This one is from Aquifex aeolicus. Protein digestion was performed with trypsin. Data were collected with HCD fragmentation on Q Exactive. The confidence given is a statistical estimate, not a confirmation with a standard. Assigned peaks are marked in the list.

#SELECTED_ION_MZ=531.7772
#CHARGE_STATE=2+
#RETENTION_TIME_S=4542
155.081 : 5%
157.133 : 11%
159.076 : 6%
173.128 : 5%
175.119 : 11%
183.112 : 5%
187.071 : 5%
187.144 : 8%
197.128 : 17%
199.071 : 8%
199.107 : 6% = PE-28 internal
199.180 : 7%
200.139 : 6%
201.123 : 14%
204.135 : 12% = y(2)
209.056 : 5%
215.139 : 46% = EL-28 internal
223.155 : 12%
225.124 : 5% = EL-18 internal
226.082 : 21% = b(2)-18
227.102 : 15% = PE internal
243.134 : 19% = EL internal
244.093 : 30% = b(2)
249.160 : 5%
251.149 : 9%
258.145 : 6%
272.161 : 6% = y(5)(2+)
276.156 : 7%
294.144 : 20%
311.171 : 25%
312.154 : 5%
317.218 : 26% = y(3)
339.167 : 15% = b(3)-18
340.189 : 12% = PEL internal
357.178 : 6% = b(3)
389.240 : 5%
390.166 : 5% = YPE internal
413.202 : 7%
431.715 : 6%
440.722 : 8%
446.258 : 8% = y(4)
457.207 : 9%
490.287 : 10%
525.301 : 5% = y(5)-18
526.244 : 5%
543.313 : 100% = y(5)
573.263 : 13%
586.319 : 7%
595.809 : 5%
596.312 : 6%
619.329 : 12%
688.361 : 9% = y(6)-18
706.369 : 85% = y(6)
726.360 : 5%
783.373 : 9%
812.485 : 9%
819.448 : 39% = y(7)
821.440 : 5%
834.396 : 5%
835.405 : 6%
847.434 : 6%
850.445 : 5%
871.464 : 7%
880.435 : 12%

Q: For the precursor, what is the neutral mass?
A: With 1.00728 as the proton mass, (m/z − 1.00728) × 2 = 1061.540 Da.

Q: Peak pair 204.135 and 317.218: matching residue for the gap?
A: Delta = 113.083; match: leucine or isoleucine (L/I) (residue mass 113.084).

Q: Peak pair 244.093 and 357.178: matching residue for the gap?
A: The two peaks differ by 113.085; this matches leucine or isoleucine (L/I), residue mass 113.084.

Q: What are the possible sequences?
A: {"ENIYPELGK": "very strong, 99%"}

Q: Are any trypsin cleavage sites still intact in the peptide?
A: Missed cleavages: none.

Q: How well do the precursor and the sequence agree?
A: Calculated m/z: 531.7769; error: +0.5 ppm.

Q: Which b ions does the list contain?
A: b2 and b3.